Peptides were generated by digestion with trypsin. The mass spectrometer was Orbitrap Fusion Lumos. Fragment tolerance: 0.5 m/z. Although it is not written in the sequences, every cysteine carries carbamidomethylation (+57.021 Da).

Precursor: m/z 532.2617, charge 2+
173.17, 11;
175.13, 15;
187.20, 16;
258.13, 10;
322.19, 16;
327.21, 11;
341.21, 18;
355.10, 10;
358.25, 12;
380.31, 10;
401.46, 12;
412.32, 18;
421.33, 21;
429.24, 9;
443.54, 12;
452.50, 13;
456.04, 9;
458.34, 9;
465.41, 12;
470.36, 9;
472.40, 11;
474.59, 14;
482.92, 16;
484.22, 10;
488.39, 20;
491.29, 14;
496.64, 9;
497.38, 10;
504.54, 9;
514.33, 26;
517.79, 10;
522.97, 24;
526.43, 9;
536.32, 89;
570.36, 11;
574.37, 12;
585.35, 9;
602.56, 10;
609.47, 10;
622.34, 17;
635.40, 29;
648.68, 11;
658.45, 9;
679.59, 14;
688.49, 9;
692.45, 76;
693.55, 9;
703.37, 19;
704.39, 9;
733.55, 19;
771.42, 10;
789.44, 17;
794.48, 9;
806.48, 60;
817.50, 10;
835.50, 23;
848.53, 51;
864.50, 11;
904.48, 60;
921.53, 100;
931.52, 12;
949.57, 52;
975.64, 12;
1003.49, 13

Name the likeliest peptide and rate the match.
* AADNGVDVFR 99%

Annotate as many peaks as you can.
175.13 [y1], 258.13 [b3], 322.19 [y2], 355.10 [b4-NH3], 421.33 [y3], 429.24 [b5], 536.32 [y4], 635.40 [y5], 692.45 [y6], 693.55 [y6 isotope], 789.44 [y7-NH3], 806.48 [y7], 904.48 [y8-NH3], 921.53 [y8]

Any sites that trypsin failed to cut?
No.